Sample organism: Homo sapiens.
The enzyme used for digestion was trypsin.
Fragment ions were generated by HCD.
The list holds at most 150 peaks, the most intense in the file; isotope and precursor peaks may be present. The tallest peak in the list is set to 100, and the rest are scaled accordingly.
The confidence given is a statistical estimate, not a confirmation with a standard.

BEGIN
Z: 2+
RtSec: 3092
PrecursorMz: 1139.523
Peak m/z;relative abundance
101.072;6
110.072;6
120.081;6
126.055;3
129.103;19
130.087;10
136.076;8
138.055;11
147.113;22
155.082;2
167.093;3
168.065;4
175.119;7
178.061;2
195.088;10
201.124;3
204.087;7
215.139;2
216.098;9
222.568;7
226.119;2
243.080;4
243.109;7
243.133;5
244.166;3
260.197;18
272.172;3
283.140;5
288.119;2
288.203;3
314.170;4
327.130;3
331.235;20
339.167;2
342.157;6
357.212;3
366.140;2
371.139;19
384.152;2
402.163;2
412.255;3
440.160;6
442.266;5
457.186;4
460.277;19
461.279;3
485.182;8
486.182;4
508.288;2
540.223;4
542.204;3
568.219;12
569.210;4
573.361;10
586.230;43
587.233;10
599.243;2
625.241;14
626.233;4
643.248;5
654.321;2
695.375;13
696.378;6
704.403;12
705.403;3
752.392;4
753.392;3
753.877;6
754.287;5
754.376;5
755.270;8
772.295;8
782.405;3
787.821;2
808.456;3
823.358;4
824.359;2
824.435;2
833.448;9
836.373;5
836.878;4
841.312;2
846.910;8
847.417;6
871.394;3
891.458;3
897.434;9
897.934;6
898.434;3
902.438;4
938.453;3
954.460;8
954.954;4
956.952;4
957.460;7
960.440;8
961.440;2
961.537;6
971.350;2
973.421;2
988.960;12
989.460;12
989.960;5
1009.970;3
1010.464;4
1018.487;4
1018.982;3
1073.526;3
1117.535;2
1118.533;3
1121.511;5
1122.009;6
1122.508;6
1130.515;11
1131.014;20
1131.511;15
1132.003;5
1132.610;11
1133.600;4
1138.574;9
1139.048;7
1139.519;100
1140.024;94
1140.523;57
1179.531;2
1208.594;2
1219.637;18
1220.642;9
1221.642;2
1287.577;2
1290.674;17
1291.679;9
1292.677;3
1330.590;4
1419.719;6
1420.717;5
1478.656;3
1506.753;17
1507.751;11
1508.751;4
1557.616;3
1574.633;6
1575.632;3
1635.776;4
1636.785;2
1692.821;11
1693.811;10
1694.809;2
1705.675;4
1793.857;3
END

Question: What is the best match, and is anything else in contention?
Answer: [-17.0265]-QMQNTGESEASGNKEMIEALK (confident, 99%)

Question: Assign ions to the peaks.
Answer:
- 147.113: y1
- 260.197: y2
- 331.235: y3
- 460.277: y4
- 573.361: y5
- 704.403: y6
- 833.448: y7
- 961.537: y8
- 1132.610: y10
- 1219.637: y11
- 1290.674: y12
- 1419.719: y13
- 1506.753: y14
- 753.877: y14^2
- 1635.776: y15
- 1692.821: y16
- 846.910: y16^2
- 1793.857: y17
- 897.434: y17^2
- 954.460: y18^2
- 1018.487: y19^2
- 243.080: b2
- 371.139: b3
- 485.182: b4
- 586.230: b5
- 643.248: b6
- 772.295: b7
- 1574.633: b15
- 787.821: b15^2
- 1705.675: b16
- 129.103: y1-H2O
- 130.087: y1-NH3
- 442.266: y4-H2O
- 1009.970: y19-NH3^2
- 568.219: b5-H2O
- 625.241: b6-H2O
- 754.287: b7-H2O
- 755.270: b7-NH3
- 841.312: b8-H2O
- 971.350: b9-NH3
- 1557.616: b15-NH3
- 457.186: a4
- 1130.515: precursor-H2O^2
- 1131.014: precursor-NH3^2
- 1139.519: precursor^2
- 215.139: int IE-CO
- 216.098: int NT
- 243.109: int QN
- 243.133: int IE
- 288.119: int TGE
- 314.170: int IEA
- 402.163: int NTGE
- 101.072: imm(Q)
- 461.279: y4 isotope
- 486.182: b4 isotope
- 587.233: b5 isotope
- 705.403: y6 isotope
- 754.376: y14^2 isotope
- 847.417: y16^2 isotope
- 897.934: y17^2 isotope
- 898.434: y17^2 2nd isotope
- 954.954: y18^2 isotope
- 1010.464: y19-NH3^2 isotope
- 1018.982: y19^2 isotope
- 1131.511: precursor-NH3^2 isotope
- 1132.003: precursor-NH3^2 2nd isotope
- 1140.024: precursor^2 isotope
- 1140.523: precursor^2 2nd isotope
- 1220.642: y11 isotope
- 1221.642: y11 2nd isotope
- 1291.679: y12 isotope
- 1292.677: y12 2nd isotope
- 1420.717: y13 isotope
- 1507.751: y14 isotope
- 1508.751: y14 2nd isotope
- 1575.632: b15 isotope
- 1636.785: y15 isotope
- 1693.811: y16 isotope
- 1694.809: y16 2nd isotope

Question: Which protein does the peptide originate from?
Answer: Interferon-induced protein with tetratricopeptide repeats 3 (IFIT3, O14879), residues 291 to 311.

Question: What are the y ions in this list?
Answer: y1, y2, y3, y4, y5, y6, y7, y8, y10, y11, y12, y13, y14, y15, y16, y17, y18 and y19.